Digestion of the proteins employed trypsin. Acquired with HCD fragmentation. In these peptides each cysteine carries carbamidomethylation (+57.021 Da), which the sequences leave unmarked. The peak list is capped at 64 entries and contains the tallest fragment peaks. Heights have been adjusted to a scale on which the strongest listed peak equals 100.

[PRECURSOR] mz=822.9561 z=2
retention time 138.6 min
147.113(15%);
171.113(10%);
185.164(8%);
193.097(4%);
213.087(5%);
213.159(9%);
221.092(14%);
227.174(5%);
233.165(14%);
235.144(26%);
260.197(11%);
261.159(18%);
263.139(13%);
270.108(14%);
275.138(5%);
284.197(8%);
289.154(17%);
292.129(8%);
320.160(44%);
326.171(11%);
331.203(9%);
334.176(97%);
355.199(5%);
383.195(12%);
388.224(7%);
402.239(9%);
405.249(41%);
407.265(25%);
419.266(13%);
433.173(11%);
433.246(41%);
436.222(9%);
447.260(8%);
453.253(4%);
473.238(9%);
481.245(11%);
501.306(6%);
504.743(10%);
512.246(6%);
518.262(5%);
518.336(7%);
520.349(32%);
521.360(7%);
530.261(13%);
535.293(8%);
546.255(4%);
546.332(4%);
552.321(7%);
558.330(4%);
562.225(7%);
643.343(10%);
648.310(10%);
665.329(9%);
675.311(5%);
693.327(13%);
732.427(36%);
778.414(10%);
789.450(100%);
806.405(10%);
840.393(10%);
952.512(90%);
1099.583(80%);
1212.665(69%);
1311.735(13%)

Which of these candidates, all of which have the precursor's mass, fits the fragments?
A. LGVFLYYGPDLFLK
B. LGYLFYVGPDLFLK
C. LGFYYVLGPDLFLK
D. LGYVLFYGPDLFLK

The answer is LGYVLFYGPDLFLK, option D.

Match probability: 99%
Peak identities:
y7	789.450
b3	334.176
y8	952.512
y9	1099.583
y10	1212.665
int. GYV	320.160
b4	433.246
a4	405.249
y6	732.427
y4	520.349
int. YV-CO	235.144
y3	407.265
int. LF	261.159
y1	147.113
int. LF-CO	233.165
int. GPD	270.108
int. GY	221.092
y11	1311.735
int. YV	263.139
int. GPDL	383.195
y2	260.197
int. PDL	326.171
int. YGPD	433.173
int. LFYG	481.245
b2	171.113
int. VL	213.159
int. PDLF	473.238
int. VL-CO	185.164
a5	518.336
int. PD	213.087
int. GY-CO	193.097
b5	546.332